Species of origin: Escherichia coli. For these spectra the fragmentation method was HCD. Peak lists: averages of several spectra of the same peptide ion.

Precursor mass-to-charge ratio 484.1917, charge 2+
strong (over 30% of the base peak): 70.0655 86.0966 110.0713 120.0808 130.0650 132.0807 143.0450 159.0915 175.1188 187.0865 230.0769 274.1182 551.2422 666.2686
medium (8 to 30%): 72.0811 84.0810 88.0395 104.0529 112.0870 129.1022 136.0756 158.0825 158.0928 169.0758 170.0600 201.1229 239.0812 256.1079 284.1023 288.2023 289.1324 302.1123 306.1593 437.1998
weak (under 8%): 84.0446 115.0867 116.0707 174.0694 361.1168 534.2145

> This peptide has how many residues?
7 residues.

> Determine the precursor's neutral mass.
By the relation M = (m/z − 1.00728) × 2, M is 966.369 Da.

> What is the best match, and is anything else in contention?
{"DWDNMMR": "99%"}

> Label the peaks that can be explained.
- 175.1188: y1 +R
- 306.1593: y2 +M
- 437.1998: y3 +M
- 551.2422: y4 +N
- 666.2686: y5 +D
- 302.1123: b2 +DW
- 158.0928: y1-NH3
- 289.1324: y2-NH3
- 534.2145: y4-NH3
- 284.1023: b2-H2O
- 88.0395: a1
- 274.1182: a2
- 361.1168: internal DNM
- 104.0529: imm(M)
- 112.0870: imm(R-NH3)
- 159.0915: imm(W)

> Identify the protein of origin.
Uncharacterized lipoprotein GfcD (gfcD, P75882), residues 564 to 570.

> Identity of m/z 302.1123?
The ion b2 accounts for m/z 302.1123: the first 2 residues (DW), charge 1+.

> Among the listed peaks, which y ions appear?
y1, y2, y3, y4 and y5.

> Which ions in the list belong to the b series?
b2.